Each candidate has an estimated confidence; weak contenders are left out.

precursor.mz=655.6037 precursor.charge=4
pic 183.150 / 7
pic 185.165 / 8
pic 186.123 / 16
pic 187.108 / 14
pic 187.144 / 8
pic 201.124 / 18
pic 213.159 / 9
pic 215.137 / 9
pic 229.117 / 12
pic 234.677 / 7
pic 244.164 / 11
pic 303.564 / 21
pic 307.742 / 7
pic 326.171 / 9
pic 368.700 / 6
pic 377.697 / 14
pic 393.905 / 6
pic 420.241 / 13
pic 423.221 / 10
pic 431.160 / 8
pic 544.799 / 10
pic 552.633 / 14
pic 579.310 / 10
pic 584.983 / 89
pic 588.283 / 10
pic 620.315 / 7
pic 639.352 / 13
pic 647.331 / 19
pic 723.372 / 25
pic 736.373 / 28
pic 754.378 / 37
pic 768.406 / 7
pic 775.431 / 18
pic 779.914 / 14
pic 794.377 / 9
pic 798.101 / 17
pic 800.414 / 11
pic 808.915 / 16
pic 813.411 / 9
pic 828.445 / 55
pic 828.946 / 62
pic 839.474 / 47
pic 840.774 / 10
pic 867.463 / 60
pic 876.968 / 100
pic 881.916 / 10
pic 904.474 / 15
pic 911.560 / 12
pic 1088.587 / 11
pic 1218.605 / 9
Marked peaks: 187.14 = LT-28 internal, 201.12 = a2, 215.14 = LT internal, 229.12 = b2, 326.17 = PLD internal, 377.70 = b8(2+), 423.22 = PPLD internal, 544.80 = y9(2+), 552.63 = y14(3+), 579.31 = b12-17(2+), 584.98 = y15(3+), 647.33 = y5, 723.37 = y12(2+), 736.37 = b8-18, 754.38 = b8, 775.43 = y6, 779.91 = y13(2+), 828.45 = y14(2+), 828.95 = y14(2+)+i, 839.47 = a9, 840.77 = y23(3+), 867.46 = b9, 876.97 = y15(2+), 904.47 = y7, 1088.59 = y9
Proposed peptide: VEGRPGASLPPLDLQ[Deamidated]ALEKELTER 85%
Formula: C114H191N31O39; Precursor error: -2.2 ppm; Source protein: Pyruvate carboxylase, mitochondrial (PC, Q29RK2); Location: 974-997; Neutral mass: 2618.386 Da; Order not fixed by the main ion series: G3-S8, D13-Q15, A16-L17, E20-R24

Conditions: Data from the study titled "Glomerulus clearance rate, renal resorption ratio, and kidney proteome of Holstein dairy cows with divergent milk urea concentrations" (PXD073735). The sample under study is from Bos taurus. Conditions of this sample: strain: German Holstein; material: kidney cortex and medulla; medium: total mixed ration, 15% crude protein. The digestion used trypsin. Note that the instrument was Q Exactive HF.